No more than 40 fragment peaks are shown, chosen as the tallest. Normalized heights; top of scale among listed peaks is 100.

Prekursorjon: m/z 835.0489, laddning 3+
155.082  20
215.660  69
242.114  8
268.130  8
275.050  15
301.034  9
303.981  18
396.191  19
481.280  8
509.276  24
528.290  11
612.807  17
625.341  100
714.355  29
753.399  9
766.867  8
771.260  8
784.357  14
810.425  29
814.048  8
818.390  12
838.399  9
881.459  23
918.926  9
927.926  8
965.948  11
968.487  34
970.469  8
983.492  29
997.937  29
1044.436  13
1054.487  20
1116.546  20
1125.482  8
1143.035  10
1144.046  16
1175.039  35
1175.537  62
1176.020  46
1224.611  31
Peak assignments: 714.36 is y7 | 983.49 is y10 | 1224.61 is y13 | 612.81 is y13²⁺ | 838.40 is y18²⁺ | 997.94 is y21²⁺ | 1054.49 is y22²⁺ | 1175.04 is y25²⁺ | 155.08 is b2 | 268.13 is b3 | 396.19 is b5 | 509.28 is b6 | 965.95 is y21-CH4SO²⁺ | 1143.04 is y25-CH4SO²⁺ | 481.28 is a6 | 242.11 is int P(+15.99)GA | 1175.54 is y25²⁺ M+1
Match: GPP(+15.99)GAIGDM(+15.99)GSP(+15.99)GHP(+15.99)GAP(+15.99)GVP(+15.99)GQP(+15.99)GAR, probability 40%

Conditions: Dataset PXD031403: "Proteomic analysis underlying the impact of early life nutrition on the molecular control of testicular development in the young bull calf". Sample organism: Bos taurus. The sample: material: testes parenchyma. Proteolytic enzyme: trypsin. Spectra from Q Exactive, fragmentation method HCD.